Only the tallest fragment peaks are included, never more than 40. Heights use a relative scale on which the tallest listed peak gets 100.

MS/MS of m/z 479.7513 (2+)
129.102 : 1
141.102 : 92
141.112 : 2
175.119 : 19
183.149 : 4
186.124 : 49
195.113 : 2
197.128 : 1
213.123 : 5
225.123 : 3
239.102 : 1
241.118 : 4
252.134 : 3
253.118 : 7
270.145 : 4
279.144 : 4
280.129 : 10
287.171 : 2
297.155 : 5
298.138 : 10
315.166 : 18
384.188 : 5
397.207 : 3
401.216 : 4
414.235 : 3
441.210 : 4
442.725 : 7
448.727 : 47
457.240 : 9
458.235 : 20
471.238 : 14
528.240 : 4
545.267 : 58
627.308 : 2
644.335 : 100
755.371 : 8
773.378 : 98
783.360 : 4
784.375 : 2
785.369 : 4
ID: K[Carboxymethyl]QVSGPER
ID confidence: 0.70
Not ruled out: none close
Precursor neutral mass: 957.488 Da
Annotated peaks: 175.119 -> y1+, 401.216 -> y3+, 458.235 -> y4+, 545.267 -> y5+, 644.335 -> y6+, 315.166 -> b2+, 414.235 -> b3+, 784.375 -> b7+, 384.188 -> y3-NH3+, 441.210 -> y4-NH3+, 528.240 -> y5-NH3+, 627.308 -> y6-NH3+, 755.371 -> y7-NH3+, 297.155 -> b2-H2O+, 298.138 -> b2-NH3+, 397.207 -> b3-NH3+, 287.171 -> a2+, 471.238 -> prec-NH3++

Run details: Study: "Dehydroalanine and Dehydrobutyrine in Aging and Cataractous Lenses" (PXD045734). The sample was sourced from Homo sapiens. Experimental condition: material: lens fiber cells; extract: urea-insoluble fraction; lens region: outer nucleus. The protease here was trypsin. Fragmentation was carried out by HCD, with Q Exactive as the instrument.